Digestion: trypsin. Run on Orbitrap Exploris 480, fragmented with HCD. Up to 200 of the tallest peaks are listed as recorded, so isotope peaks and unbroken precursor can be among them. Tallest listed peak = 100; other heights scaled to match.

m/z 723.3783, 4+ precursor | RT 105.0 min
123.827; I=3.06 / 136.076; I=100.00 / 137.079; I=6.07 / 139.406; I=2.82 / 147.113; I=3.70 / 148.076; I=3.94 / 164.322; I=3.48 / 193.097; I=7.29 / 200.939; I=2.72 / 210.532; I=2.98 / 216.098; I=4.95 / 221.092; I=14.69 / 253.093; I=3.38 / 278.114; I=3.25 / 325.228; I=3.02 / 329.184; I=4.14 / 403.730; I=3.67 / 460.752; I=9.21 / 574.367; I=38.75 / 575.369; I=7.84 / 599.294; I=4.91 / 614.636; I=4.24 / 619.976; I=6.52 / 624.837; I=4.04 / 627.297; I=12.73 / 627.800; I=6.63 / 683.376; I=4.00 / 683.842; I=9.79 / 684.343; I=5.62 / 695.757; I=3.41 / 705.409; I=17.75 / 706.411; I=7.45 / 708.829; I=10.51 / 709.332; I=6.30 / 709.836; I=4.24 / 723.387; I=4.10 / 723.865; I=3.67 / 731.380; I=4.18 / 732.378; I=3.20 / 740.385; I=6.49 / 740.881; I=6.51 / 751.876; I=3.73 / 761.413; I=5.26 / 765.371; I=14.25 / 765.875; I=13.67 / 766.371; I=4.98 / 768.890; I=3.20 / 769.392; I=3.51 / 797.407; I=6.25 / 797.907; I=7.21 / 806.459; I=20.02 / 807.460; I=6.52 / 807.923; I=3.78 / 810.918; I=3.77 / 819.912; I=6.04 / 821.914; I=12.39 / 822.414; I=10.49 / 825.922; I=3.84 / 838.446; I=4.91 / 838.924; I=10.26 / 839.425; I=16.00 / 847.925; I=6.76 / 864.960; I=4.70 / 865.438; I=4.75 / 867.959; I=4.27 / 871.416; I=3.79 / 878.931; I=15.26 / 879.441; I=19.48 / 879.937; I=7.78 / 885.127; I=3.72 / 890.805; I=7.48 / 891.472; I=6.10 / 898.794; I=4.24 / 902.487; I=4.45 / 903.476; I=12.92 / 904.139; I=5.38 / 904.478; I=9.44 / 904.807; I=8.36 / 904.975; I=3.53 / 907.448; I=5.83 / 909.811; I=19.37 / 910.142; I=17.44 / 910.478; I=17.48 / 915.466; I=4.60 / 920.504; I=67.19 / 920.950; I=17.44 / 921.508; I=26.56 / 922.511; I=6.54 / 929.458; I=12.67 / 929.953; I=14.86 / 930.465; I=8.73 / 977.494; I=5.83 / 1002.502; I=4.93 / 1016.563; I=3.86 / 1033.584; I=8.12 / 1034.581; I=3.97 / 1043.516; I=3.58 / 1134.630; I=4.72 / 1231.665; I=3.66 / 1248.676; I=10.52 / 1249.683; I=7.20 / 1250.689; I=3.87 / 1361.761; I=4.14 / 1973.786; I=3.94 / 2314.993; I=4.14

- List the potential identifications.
  1) YGGTDVNTRTVHDLLNTINTMSARIK: 0.99

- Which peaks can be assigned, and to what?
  {"136.076": "imm. Y", "137.079": "imm. Y iso1", "147.113": "y1", "193.097": "a2", "216.098": "internal NT", "221.092": "b2", "253.093": "internal HD", "278.114": "b3", "329.184": "internal LNT", "403.730": "y7++", "460.752": "y8++", "574.367": "y5", "575.369": "y5 iso1", "619.976": "b17+++", "624.837": "y11++", "705.409": "y6", "706.411": "y6 iso1", "708.829": "b13++", "709.332": "b13++ iso1", "709.836": "b13++ iso2", "765.371": "b14++", "765.875": "b14++ iso1", "766.371": "b14++ iso2", "806.459": "y7", "807.460": "y7 iso1", "821.914": "b15++", "822.414": "b15++ iso1", "878.931": "b16++", "890.805": "y24+++", "902.487": "y8-H2O", "903.476": "y8-NH3", "904.478": "y8-NH3 iso1", "909.811": "y25+++", "910.142": "y25+++ iso1", "910.478": "y25+++ iso2", "915.466": "b25+++", "920.504": "y8", "920.950": "b17-NH3++", "921.508": "y8 iso1", "922.511": "y8 iso2", "929.458": "b17++", "929.953": "b17++ iso1", "977.494": "b18-NH3++", "1016.563": "y9-NH3", "1033.584": "y9", "1034.581": "y9 iso1", "1134.630": "y10", "1248.676": "y11", "1249.683": "y11 iso1", "1250.689": "y11 iso2", "1361.761": "y12"}

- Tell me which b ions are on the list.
  b2, b3, b13, b14, b15, b16, b17 and b25.

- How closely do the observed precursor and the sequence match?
  The calculated m/z equals 723.3764; accordingly, the error equals +2.6 ppm.

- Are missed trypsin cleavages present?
  2 found, after R9 and R24.